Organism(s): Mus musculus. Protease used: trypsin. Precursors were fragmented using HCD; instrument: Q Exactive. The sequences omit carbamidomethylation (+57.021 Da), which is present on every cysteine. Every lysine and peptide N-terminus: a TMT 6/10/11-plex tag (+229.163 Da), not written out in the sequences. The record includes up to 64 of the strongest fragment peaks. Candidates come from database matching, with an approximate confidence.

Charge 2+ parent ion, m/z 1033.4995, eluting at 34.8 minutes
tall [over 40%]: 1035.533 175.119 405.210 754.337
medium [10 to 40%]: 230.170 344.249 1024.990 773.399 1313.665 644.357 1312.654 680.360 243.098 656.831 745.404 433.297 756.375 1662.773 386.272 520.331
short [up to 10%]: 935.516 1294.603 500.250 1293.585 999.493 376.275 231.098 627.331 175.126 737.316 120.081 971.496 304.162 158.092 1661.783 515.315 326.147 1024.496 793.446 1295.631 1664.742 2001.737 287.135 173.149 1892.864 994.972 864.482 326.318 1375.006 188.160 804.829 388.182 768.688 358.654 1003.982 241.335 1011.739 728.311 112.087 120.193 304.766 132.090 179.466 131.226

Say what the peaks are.
175.12 = y(1), 304.16 = y(2), 405.21 = y(3), 754.34 = y(6), 1293.59 = y(11), 386.27 = b(1), 515.32 = b(2), 644.36 = b(3), 773.40 = b(4), 999.49 = b(6), 1312.65 = b(9), 656.83 = b(9)(2+), 1661.78 = b(12), 158.09 = y(1)-NH3, 287.14 = y(2)-NH3, 388.18 = y(3)-NH3, 737.32 = y(6)-NH3, 627.33 = b(3)-NH3, 756.38 = b(4)-NH3, 1295.63 = b(9)-NH3, 745.40 = a(4), 971.50 = a(6), 1024.50 = prec-H2O(2+), 1024.99 = prec-NH3(2+), 231.10 = internal TE, 112.09 = immonium R-NH3, 120.08 = immonium F, 230.17 = cleaved tag, 1313.67 = b(9)+i

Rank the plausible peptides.
1. REEEPEVVDSFDTER | very strong, 99%

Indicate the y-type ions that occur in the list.
y1, y2, y3, y6 and y11.

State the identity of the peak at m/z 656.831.
m/z 656.831 = b(9)(2+); the first 9 residues (REEEPEVVD), charge 2+.